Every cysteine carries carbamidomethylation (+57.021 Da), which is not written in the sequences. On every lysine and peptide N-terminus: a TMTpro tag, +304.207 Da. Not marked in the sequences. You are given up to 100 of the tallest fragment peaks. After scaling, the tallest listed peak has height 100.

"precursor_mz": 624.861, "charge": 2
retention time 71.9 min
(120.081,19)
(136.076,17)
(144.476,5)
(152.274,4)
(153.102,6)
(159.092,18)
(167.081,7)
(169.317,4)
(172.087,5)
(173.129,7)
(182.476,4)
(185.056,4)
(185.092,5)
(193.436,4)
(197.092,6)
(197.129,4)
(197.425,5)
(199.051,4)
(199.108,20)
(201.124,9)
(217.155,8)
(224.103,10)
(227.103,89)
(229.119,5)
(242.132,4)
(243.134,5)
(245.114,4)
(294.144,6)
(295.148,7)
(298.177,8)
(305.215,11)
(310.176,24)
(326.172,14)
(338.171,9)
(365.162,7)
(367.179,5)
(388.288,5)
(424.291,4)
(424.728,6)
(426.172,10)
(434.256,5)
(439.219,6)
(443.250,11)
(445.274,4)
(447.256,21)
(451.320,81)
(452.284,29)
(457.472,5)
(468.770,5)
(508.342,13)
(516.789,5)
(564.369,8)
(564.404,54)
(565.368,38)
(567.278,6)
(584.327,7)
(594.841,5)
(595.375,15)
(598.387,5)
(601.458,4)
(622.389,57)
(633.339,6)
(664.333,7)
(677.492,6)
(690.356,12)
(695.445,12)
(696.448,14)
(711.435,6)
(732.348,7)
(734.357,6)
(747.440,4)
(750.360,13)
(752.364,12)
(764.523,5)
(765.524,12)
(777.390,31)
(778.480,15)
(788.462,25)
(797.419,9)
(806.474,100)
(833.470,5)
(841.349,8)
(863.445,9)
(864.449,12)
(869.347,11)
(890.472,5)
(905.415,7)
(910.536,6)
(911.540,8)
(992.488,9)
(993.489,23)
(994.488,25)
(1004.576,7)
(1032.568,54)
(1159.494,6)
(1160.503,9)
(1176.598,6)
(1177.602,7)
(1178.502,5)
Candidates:
1. FIGPSPEVV (probable, 95%)
Modifications: only the fixed ones
Matched intensity: 30%
Bond coverage: 5 of 8
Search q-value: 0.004
Cleavage: one end was not made by the enzyme
Residues the ladder does not order: P4-S5, P6-E7
Labelled peaks: 217.155 -> y2+; 443.250 -> y4+; 452.284 -> b1+; 565.368 -> b2+; 622.389 -> b3+; 806.474 -> b5+; 1032.568 -> b7+; 788.462 -> b5-H2O+; 424.291 -> a1+; 778.480 -> a5+; 1004.576 -> a7+; 326.172 -> internal PEV; 120.081 -> Imm-F; 305.215 -> whole tag

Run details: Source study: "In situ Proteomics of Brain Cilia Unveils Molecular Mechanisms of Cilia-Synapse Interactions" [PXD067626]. This one is from Mus musculus. Sample details: extract: streptavidin-enriched biotinylated proteins; fraction: fraction 5. The digestion used trypsin. The fragmentation method was HCD.